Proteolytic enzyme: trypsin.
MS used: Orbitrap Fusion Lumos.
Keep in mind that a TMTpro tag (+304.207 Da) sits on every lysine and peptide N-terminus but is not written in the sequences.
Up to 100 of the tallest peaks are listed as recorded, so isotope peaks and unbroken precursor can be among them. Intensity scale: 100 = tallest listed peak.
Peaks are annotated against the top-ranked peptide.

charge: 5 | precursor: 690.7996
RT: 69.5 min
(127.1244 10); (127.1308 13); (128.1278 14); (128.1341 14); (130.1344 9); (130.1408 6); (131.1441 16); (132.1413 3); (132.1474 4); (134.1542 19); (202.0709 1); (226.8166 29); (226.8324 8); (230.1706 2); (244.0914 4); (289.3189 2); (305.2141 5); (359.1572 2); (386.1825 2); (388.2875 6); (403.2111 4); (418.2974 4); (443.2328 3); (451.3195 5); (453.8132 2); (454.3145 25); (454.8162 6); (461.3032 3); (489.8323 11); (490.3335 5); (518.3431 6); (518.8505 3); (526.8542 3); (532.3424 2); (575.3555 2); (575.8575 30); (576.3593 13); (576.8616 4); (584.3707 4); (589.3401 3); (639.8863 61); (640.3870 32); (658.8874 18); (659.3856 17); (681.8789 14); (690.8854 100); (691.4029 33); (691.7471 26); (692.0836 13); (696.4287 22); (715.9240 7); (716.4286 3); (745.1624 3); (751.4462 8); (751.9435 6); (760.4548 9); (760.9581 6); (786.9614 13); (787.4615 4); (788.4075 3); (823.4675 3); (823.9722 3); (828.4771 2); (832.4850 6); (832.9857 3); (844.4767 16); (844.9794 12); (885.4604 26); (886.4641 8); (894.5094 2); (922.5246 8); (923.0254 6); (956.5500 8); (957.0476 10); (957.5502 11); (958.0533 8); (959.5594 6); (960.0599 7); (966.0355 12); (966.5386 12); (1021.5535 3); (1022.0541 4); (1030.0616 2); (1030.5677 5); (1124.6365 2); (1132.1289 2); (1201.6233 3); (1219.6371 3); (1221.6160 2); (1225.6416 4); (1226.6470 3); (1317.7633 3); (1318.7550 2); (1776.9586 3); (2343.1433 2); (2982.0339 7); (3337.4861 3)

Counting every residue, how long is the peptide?
25 residues long.

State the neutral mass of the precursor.
3448.962 Da = 5 × (m/z − 1.00728).

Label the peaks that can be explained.
403.21 (y3) | 788.41 (y7) | 885.46 (y8) | 443.23 (y8^2+) | 1317.76 (y9) | 715.92 (y10^2+) | 751.45 (y11^2+) | 786.96 (y12^2+) | 844.48 (y13^2+) | 922.52 (y15^2+) | 966.04 (y16^2+) | 1030.06 (y17^2+) | 454.31 (b3^2+) | 489.83 (b4^2+) | 518.34 (b5^2+) | 575.86 (b6^2+) | 639.89 (b7^2+) | 696.43 (b8^2+) | 760.45 (b9^2+) | 832.49 (b11^2+) | 386.18 (y3-NH3) | 1021.55 (y17-NH3^2+) | 244.09 (internal-DQ) | 359.16 (internal-SGVD) | 305.21 (whole tag) | 127.12 (reporter ion) | 127.13 (reporter ion) | 128.13 (reporter ion) | 128.13 (reporter ion) | 130.13 (reporter ion) | 130.14 (reporter ion) | 131.14 (reporter ion) | 132.14 (reporter ion) | 132.15 (reporter ion) | 134.15 (reporter ion) | 454.82 (b3^2+ M+1) | 490.33 (b4^2+ M+1) | 576.36 (b6^2+ M+1) | 576.86 (b6^2+ M+2) | 640.39 (b7^2+ M+1) | 716.43 (y10^2+ M+1) | 751.94 (y11^2+ M+1) | 760.96 (b9^2+ M+1) | 787.46 (y12^2+ M+1) | 832.99 (b11^2+ M+1) | 844.98 (y13^2+ M+1) | 886.46 (y8 M+1) | 923.03 (y15^2+ M+1) | 966.54 (y16^2+ M+1) | 1022.05 (y17-NH3^2+ M+1) | 1030.57 (y17^2+ M+1)

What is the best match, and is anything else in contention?
- GLKAGDQIQSGVDAAIKPGNTLPMR | 99%

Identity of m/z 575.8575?
m/z 575.8575 is labelled b6^2+, which refers to the first 6 residues (GLKAGD), charge 2+.

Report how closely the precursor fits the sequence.
Since the calculated m/z is 690.8002, the error works out to -0.9 ppm.